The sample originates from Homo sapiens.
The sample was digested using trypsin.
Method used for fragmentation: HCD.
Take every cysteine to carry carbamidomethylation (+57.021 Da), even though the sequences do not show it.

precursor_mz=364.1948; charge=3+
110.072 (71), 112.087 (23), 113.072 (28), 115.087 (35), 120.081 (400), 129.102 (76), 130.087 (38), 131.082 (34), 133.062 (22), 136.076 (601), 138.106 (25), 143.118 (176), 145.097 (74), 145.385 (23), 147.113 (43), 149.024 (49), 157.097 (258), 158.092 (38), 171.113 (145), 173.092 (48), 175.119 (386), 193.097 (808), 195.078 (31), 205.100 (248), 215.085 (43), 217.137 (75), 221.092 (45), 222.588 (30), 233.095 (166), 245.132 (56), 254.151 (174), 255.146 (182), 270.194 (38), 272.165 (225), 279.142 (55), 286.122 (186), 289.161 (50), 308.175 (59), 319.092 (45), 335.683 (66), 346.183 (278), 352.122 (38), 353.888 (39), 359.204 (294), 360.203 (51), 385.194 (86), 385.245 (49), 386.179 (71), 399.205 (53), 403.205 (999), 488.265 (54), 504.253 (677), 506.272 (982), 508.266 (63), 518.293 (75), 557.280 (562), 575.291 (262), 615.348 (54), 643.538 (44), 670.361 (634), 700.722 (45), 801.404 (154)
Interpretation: VATMLATGGNR
ID confidence: high, 99%
Chemical formula: C44H79N15O15S
Theoretical neutral mass: 1089.5601 Da
Error: +2.3 ppm
Matched intensity: 54%
Source protein: Growth hormone-inducible transmembrane protein (GHITM, Q9H3K2)
Location: 333-343
Taxon: Homo sapiens
Neutral mass: 1089.563 Da
Order not fixed by the main ion series: V1-A2, T7-G8
Marked peaks:
110.072 71 unknown
112.087 23 imm. R-17
113.072 28 unknown
115.087 35 unknown
120.081 400 unknown
129.102 76 unknown
130.087 38 unknown
131.082 34 unknown
133.062 22 unknown
136.076 601 unknown
138.106 25 unknown
143.118 176 a2
145.097 74 internal AT-28
145.385 23 unknown
147.113 43 unknown
149.024 49 unknown
157.097 258 unknown
158.092 38 y1-17
171.113 145 b2
173.092 48 internal AT
175.119 386 y1
193.097 808 unknown
195.078 31 unknown
205.100 248 internal TM-28
215.085 43 internal TM-18
217.137 75 internal ML-28
221.092 45 unknown
222.588 30 unknown
233.095 166 internal TM
245.132 56 internal ML
254.151 174 b3-18
255.146 182 unknown
270.194 38 unknown
272.165 225 b3
279.142 55 y6-18(2+)
286.122 186 unknown
289.161 50 y2
308.175 59 unknown
319.092 45 unknown
335.683 66 y7-18(2+)
346.183 278 y3
352.122 38 unknown
353.888 39 unknown
359.204 294 unknown
360.203 51 unknown
385.194 86 b4-18
385.245 49 unknown
386.179 71 y4-17
399.205 53 unknown
403.205 999 b4
488.265 54 unknown
504.253 677 y5
506.272 982 unknown
508.266 63 unknown
518.293 75 unknown
557.280 562 y6-18
575.291 262 y6
615.348 54 unknown
643.538 44 unknown
670.361 634 b7-18
700.722 45 unknown
801.404 154 y8-18